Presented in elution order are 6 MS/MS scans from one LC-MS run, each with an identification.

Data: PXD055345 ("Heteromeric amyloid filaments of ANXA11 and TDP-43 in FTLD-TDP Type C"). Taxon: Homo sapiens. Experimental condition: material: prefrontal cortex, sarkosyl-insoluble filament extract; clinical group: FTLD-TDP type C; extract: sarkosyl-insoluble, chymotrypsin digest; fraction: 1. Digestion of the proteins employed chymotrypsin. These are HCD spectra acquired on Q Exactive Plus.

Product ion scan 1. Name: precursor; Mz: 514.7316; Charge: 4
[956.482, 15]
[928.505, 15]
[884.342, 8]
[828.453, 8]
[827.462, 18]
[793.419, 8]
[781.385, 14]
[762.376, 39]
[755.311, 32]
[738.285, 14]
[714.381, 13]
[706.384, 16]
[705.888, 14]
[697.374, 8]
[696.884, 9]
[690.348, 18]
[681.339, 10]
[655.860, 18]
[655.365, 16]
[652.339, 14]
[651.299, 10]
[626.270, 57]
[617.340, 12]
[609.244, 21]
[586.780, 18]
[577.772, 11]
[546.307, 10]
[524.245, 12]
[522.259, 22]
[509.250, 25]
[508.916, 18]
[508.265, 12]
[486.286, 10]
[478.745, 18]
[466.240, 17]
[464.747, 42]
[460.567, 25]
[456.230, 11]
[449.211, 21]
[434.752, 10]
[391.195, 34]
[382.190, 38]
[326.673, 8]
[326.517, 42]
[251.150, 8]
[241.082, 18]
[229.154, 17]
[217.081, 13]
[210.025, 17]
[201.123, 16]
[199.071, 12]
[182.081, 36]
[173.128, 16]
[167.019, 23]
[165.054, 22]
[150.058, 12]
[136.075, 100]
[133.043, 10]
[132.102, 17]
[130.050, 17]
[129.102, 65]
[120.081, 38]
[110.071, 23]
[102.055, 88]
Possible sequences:
* KIIHEDGYSEEEC[Carbamidomethyl]RQY (very strong, 99%)
Ions assigned:
[956.482, 15] "b8"
[928.505, 15] "none"
[884.342, 8] "none"
[828.453, 8] "none"
[827.462, 18] "none"
[793.419, 8] "b7"
[781.385, 14] "none"
[762.376, 39] "none"
[755.311, 32] "y5"
[738.285, 14] "y5-NH3"
[714.381, 13] "none"
[706.384, 16] "none"
[705.888, 14] "none"
[697.374, 8] "none"
[696.884, 9] "none"
[690.348, 18] "none"
[681.339, 10] "none"
[655.860, 18] "none"
[655.365, 16] "none"
[652.339, 14] "none"
[651.299, 10] "b11²⁺"
[626.270, 57] "y4"
[617.340, 12] "none"
[609.244, 21] "y4-NH3"
[586.780, 18] "b10²⁺"
[577.772, 11] "b10-H2O²⁺"
[546.307, 10] "none"
[524.245, 12] "none"
[522.259, 22] "b9²⁺"
[509.250, 25] "none"
[508.916, 18] "none"
[508.265, 12] "none"
[486.286, 10] "none"
[478.745, 18] "b8²⁺"
[466.240, 17] "y3"
[464.747, 42] "none"
[460.567, 25] "none"
[456.230, 11] "none"
[449.211, 21] "y3-NH3"
[434.752, 10] "none"
[391.195, 34] "none"
[382.190, 38] "none"
[326.673, 8] "none"
[326.517, 42] "none"
[251.150, 8] "none"
[241.082, 18] "none"
[229.154, 17] "none"
[217.081, 13] "none"
[210.025, 17] "none"
[201.123, 16] "none"
[199.071, 12] "none"
[182.081, 36] "y1"
[173.128, 16] "none"
[167.019, 23] "none"
[165.054, 22] "none"
[150.058, 12] "none"
[136.075, 100] "imm Y"
[133.043, 10] "imm C(cam)"
[132.102, 17] "none"
[130.050, 17] "none"
[129.102, 65] "none"
[120.081, 38] "none"
[110.071, 23] "imm H"
[102.055, 88] "imm E"

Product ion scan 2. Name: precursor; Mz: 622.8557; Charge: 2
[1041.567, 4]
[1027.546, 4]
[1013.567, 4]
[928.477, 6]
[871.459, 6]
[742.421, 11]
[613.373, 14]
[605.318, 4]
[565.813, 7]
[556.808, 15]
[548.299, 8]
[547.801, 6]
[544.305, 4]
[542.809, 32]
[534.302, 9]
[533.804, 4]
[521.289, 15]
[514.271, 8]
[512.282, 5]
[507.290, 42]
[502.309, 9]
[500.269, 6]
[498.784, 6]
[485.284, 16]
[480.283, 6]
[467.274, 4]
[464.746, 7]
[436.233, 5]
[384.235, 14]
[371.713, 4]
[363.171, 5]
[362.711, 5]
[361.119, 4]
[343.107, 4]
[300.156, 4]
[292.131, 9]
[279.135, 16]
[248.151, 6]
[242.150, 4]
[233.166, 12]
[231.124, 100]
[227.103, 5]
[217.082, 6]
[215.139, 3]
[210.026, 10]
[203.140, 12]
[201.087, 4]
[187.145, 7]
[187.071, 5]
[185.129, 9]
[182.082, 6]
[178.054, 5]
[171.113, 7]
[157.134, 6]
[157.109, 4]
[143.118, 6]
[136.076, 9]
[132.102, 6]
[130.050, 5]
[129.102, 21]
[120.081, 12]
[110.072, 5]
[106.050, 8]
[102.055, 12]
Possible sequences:
* RQVTKEEGLAL at M+1 (very strong, 99%)
Ions assigned:
[1041.567, 4] "b9"
[1027.546, 4] "none"
[1013.567, 4] "none"
[928.477, 6] "b8"
[871.459, 6] "b7"
[742.421, 11] "b6"
[613.373, 14] "b5"
[605.318, 4] "none"
[565.813, 7] "none"
[556.808, 15] "b10²⁺"
[548.299, 8] "b10-NH3²⁺"
[547.801, 6] "b10-H2O²⁺"
[544.305, 4] "y10²⁺"
[542.809, 32] "none"
[534.302, 9] "none"
[533.804, 4] "none"
[521.289, 15] "b9²⁺"
[514.271, 8] "none"
[512.282, 5] "b9-H2O²⁺"
[507.290, 42] "none"
[502.309, 9] "none"
[500.269, 6] "none"
[498.784, 6] "none"
[485.284, 16] "b4"
[480.283, 6] "none"
[467.274, 4] "b4-H2O"
[464.746, 7] "b8²⁺"
[436.233, 5] "b7²⁺"
[384.235, 14] "b3"
[371.713, 4] "b6²⁺"
[363.171, 5] "none"
[362.711, 5] "b6-H2O²⁺"
[361.119, 4] "none"
[343.107, 4] "none"
[300.156, 4] "int(EGL)"
[292.131, 9] "none"
[279.135, 16] "none"
[248.151, 6] "none"
[242.150, 4] "int(GLA)"
[233.166, 12] "none"
[231.124, 100] "none"
[227.103, 5] "none"
[217.082, 6] "none"
[215.139, 3] "none"
[210.026, 10] "none"
[203.140, 12] "y2"
[201.087, 4] "none"
[187.145, 7] "none"
[187.071, 5] "none"
[185.129, 9] "y2-H2O"
[182.082, 6] "none"
[178.054, 5] "none"
[171.113, 7] "none"
[157.134, 6] "none"
[157.109, 4] "none"
[143.118, 6] "none"
[136.076, 9] "none"
[132.102, 6] "y1"
[130.050, 5] "none"
[129.102, 21] "none"
[120.081, 12] "none"
[110.072, 5] "none"
[106.050, 8] "none"
[102.055, 12] "imm E"

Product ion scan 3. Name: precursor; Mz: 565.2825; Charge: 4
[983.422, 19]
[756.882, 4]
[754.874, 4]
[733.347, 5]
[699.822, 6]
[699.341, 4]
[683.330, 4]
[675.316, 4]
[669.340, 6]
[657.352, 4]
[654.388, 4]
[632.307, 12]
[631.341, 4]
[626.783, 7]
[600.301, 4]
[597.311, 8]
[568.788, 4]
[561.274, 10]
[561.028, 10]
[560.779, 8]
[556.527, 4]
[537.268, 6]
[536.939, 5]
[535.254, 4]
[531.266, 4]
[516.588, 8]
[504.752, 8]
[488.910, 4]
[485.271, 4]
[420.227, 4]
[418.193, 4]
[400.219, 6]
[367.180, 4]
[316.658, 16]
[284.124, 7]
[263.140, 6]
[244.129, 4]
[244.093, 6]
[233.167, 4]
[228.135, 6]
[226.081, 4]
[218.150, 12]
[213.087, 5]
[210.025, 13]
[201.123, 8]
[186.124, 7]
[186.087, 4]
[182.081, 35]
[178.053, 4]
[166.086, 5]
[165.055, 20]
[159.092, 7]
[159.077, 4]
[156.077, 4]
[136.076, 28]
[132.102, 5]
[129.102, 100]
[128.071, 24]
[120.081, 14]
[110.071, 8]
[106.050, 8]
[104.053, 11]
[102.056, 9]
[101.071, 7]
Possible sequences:
* QDIKKPAEDEWGKTPDAMKA (strong, 90%)
Ions assigned:
[983.422, 19] "none"
[756.882, 4] "none"
[754.874, 4] "b13-NH3²⁺"
[733.347, 5] "y7"
[699.822, 6] "none"
[699.341, 4] "b12²⁺"
[683.330, 4] "none"
[675.316, 4] "none"
[669.340, 6] "none"
[657.352, 4] "none"
[654.388, 4] "none"
[632.307, 12] "y6"
[631.341, 4] "none"
[626.783, 7] "none"
[600.301, 4] "none"
[597.311, 8] "none"
[568.788, 4] "b10-H2O²⁺"
[561.274, 10] "precursor-NH3⁴⁺+i"
[561.028, 10] "precursor-NH3⁴⁺"
[560.779, 8] "precursor-H2O⁴⁺"
[556.527, 4] "none"
[537.268, 6] "none"
[536.939, 5] "none"
[535.254, 4] "y5"
[531.266, 4] "none"
[516.588, 8] "none"
[504.752, 8] "b9-NH3²⁺"
[488.910, 4] "none"
[485.271, 4] "b4"
[420.227, 4] "y4"
[418.193, 4] "none"
[400.219, 6] "none"
[367.180, 4] "y7²⁺"
[316.658, 16] "y6²⁺"
[284.124, 7] "int(PDA)"
[263.140, 6] "none"
[244.129, 4] "none"
[244.093, 6] "b2"
[233.167, 4] "none"
[228.135, 6] "none"
[226.081, 4] "b2-H2O"
[218.150, 12] "y2"
[213.087, 5] "none"
[210.025, 13] "none"
[201.123, 8] "y2-NH3"
[186.124, 7] "none"
[186.087, 4] "none"
[182.081, 35] "none"
[178.053, 4] "none"
[166.086, 5] "none"
[165.055, 20] "none"
[159.092, 7] "imm W"
[159.077, 4] "none"
[156.077, 4] "none"
[136.076, 28] "none"
[132.102, 5] "none"
[129.102, 100] "none"
[128.071, 24] "none"
[120.081, 14] "none"
[110.071, 8] "none"
[106.050, 8] "none"
[104.053, 11] "imm M"
[102.056, 9] "imm E"
[101.071, 7] "a1"

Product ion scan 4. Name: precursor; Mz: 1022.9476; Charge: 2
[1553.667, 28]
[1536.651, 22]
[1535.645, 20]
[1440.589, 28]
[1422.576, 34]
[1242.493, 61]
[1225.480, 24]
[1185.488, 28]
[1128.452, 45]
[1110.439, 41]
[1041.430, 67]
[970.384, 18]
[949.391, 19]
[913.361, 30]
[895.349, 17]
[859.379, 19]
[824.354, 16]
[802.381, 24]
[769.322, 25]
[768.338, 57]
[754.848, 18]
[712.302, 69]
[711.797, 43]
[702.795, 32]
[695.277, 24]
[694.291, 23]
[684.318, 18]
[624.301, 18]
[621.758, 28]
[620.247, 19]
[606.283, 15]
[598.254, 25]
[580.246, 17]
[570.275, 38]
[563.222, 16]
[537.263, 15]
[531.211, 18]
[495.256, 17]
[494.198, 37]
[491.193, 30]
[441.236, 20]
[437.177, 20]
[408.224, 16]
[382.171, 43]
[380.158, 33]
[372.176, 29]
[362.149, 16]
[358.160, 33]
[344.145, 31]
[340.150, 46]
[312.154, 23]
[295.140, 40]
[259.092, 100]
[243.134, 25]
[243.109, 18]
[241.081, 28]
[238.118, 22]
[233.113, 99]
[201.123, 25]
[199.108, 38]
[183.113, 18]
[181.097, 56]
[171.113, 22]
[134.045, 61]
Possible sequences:
* QGGPGGGSGGGGSGASGGPTIEEVD at M+1 (very strong, 99%)
Ions assigned:
[1553.667, 28] "b21"
[1536.651, 22] "b21-NH3"
[1535.645, 20] "b21-H2O"
[1440.589, 28] "b20"
[1422.576, 34] "b20-H2O"
[1242.493, 61] "b18"
[1225.480, 24] "b18-NH3"
[1185.488, 28] "b17"
[1128.452, 45] "b16"
[1110.439, 41] "b16-H2O"
[1041.430, 67] "b15"
[970.384, 18] "b14"
[949.391, 19] "none"
[913.361, 30] "b13"
[895.349, 17] "b13-H2O"
[859.379, 19] "none"
[824.354, 16] "none"
[802.381, 24] "y7"
[769.322, 25] "b11"
[768.338, 57] "none"
[754.848, 18] "none"
[712.302, 69] "b10"
[711.797, 43] "none"
[702.795, 32] "none"
[695.277, 24] "b10-NH3"
[694.291, 23] "b10-H2O"
[684.318, 18] "none"
[624.301, 18] "none"
[621.758, 28] "none"
[620.247, 19] "none"
[606.283, 15] "none"
[598.254, 25] "b8"
[580.246, 17] "b8-H2O"
[570.275, 38] "int(PTIEE)"
[563.222, 16] "none"
[537.263, 15] "none"
[531.211, 18] "none"
[495.256, 17] "none"
[494.198, 37] "b7-NH3"
[491.193, 30] "y4"
[441.236, 20] "none"
[437.177, 20] "b6-NH3"
[408.224, 16] "none"
[382.171, 43] "none"
[380.158, 33] "b5-NH3"
[372.176, 29] "int(IEE)"
[362.149, 16] "y3"
[358.160, 33] "int(EEV)"
[344.145, 31] "y3-H2O"
[340.150, 46] "int(EEV-H2O)"
[312.154, 23] "none"
[295.140, 40] "none"
[259.092, 100] "int(EE)"
[243.134, 25] "int(IE)"
[243.109, 18] "b3"
[241.081, 28] "int(EE-H2O)"
[238.118, 22] "none"
[233.113, 99] "y2"
[201.123, 25] "none"
[199.108, 38] "int(PT)"
[183.113, 18] "none"
[181.097, 56] "int(PT-H2O)"
[171.113, 22] "int(PT-CO)"
[134.045, 61] "y1"

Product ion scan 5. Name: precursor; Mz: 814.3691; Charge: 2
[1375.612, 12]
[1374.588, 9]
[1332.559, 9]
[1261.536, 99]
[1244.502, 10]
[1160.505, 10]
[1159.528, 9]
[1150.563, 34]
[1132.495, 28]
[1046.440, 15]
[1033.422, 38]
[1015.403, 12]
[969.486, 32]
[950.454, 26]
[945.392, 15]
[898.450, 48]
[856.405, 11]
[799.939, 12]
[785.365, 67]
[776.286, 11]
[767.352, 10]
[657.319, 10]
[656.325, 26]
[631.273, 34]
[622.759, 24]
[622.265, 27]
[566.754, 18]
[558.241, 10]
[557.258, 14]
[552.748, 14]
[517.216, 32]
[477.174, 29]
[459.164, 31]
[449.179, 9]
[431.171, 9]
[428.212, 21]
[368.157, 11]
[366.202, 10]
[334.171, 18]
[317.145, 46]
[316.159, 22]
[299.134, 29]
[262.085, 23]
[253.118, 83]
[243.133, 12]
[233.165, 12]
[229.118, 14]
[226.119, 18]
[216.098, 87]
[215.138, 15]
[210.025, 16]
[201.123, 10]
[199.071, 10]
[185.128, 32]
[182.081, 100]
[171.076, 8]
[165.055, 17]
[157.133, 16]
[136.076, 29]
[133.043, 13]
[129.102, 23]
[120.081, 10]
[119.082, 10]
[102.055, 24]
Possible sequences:
* TNTC[Carbamidomethyl]PSDKEVEIAY at M+1 (very strong, 99%)
Ions assigned:
[1375.612, 12] "none"
[1374.588, 9] "none"
[1332.559, 9] "none"
[1261.536, 99] "b11"
[1244.502, 10] "b11-NH3"
[1160.505, 10] "none"
[1159.528, 9] "none"
[1150.563, 34] "y10"
[1132.495, 28] "b10"
[1046.440, 15] "none"
[1033.422, 38] "b9"
[1015.403, 12] "none"
[969.486, 32] "none"
[950.454, 26] "none"
[945.392, 15] "none"
[898.450, 48] "none"
[856.405, 11] "none"
[799.939, 12] "none"
[785.365, 67] "none"
[776.286, 11] "b7"
[767.352, 10] "none"
[657.319, 10] "none"
[656.325, 26] "int(PSDKEV)"
[631.273, 34] "b11²⁺"
[622.759, 24] "b11-NH3²⁺"
[622.265, 27] "b11-H2O²⁺"
[566.754, 18] "b10²⁺"
[558.241, 10] "b10-NH3²⁺"
[557.258, 14] "int(PSDKE)"
[552.748, 14] "none"
[517.216, 32] "b9²⁺"
[477.174, 29] "b4"
[459.164, 31] "b4-H2O"
[449.179, 9] "a4"
[431.171, 9] "none"
[428.212, 21] "int(PSDK)"
[368.157, 11] "none"
[366.202, 10] "y3"
[334.171, 18] "none"
[317.145, 46] "b3"
[316.159, 22] "none"
[299.134, 29] "b3-H2O"
[262.085, 23] "int(TC[Carbamidomethyl])"
[253.118, 83] "y2"
[243.133, 12] "int(EI)"
[233.165, 12] "none"
[229.118, 14] "int(EV)"
[226.119, 18] "none"
[216.098, 87] "b2"
[215.138, 15] "int(EI-CO)"
[210.025, 16] "none"
[201.123, 10] "int(EV-CO)"
[199.071, 10] "b2-NH3"
[185.128, 32] "int(IA)"
[182.081, 100] "y1"
[171.076, 8] "none"
[165.055, 17] "none"
[157.133, 16] "int(IA-CO)"
[136.076, 29] "imm Y"
[133.043, 13] "imm C(cam)"
[129.102, 23] "none"
[120.081, 10] "none"
[119.082, 10] "none"
[102.055, 24] "imm E"

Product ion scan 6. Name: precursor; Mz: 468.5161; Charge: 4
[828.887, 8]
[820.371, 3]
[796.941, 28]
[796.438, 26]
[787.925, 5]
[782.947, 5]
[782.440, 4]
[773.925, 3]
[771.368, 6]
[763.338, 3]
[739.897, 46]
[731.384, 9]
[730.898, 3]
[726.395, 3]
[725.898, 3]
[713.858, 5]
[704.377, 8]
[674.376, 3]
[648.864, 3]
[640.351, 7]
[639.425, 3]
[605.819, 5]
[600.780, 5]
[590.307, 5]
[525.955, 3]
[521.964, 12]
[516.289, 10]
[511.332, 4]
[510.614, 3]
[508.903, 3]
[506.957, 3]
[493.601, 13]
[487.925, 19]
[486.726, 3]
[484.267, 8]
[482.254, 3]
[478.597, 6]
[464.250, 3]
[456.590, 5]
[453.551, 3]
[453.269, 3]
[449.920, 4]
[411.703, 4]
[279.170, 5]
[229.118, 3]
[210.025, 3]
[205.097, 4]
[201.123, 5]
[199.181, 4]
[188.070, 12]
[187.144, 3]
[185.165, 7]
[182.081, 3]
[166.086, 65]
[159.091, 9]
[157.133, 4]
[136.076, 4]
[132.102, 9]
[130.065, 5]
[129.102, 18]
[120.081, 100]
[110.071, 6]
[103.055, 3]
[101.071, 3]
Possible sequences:
* AVRAIKEHKMDQAIIF at M+1 (very strong, 99%)
Ions assigned:
[828.887, 8] "none"
[820.371, 3] "none"
[796.941, 28] "b14²⁺+i"
[796.438, 26] "b14²⁺"
[787.925, 5] "b14-NH3²⁺"
[782.947, 5] "none"
[782.440, 4] "none"
[773.925, 3] "none"
[771.368, 6] "none"
[763.338, 3] "none"
[739.897, 46] "b13²⁺"
[731.384, 9] "b13-NH3²⁺"
[730.898, 3] "b13-H2O²⁺"
[726.395, 3] "none"
[725.898, 3] "none"
[713.858, 5] "none"
[704.377, 8] "b12²⁺"
[674.376, 3] "none"
[648.864, 3] "none"
[640.351, 7] "b11²⁺"
[639.425, 3] "b6"
[605.819, 5] "none"
[600.780, 5] "none"
[590.307, 5] "none"
[525.955, 3] "none"
[521.964, 12] "none"
[516.289, 10] "none"
[511.332, 4] "b5"
[510.614, 3] "none"
[508.903, 3] "none"
[506.957, 3] "none"
[493.601, 13] "b13³⁺"
[487.925, 19] "none"
[486.726, 3] "none"
[484.267, 8] "none"
[482.254, 3] "none"
[478.597, 6] "none"
[464.250, 3] "none"
[456.590, 5] "none"
[453.551, 3] "none"
[453.269, 3] "b8²⁺"
[449.920, 4] "none"
[411.703, 4] "none"
[279.170, 5] "y2"
[229.118, 3] "none"
[210.025, 3] "none"
[205.097, 4] "none"
[201.123, 5] "none"
[199.181, 4] "none"
[188.070, 12] "none"
[187.144, 3] "none"
[185.165, 7] "none"
[182.081, 3] "none"
[166.086, 65] "y1"
[159.091, 9] "none"
[157.133, 4] "none"
[136.076, 4] "none"
[132.102, 9] "none"
[130.065, 5] "none"
[129.102, 18] "none"
[120.081, 100] "imm F"
[110.071, 6] "imm H"
[103.055, 3] "none"
[101.071, 3] "imm Q"